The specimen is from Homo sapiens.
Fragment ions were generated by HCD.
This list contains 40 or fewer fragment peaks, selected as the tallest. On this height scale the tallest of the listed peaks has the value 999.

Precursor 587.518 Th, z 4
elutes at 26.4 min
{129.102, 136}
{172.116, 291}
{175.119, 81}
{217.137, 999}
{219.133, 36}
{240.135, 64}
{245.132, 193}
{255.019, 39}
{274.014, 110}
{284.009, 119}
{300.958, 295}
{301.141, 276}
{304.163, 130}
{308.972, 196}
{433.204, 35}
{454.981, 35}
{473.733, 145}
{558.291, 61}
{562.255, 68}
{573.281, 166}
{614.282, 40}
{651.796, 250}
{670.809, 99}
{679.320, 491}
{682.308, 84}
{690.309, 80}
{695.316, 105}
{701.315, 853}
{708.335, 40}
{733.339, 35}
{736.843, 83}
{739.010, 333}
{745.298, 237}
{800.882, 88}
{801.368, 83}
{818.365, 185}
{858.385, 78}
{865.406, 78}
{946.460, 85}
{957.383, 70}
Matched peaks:
304.16  y2
433.20  y3
562.26  y4
245.13  b2
801.37  y6-H2O
217.14  a2
Interpretation: MLGGEEEKDPDAQKKEEERQ(+0.98), 0.50; or MLGGEEEKDPDAQKKEEERQ at M+1, 0.10; or another sequence or form, 0.40
A deamidated peptide is hard to tell from a heavier isotope of the unmodified one.
Precursor neutral mass: 2346.043 Da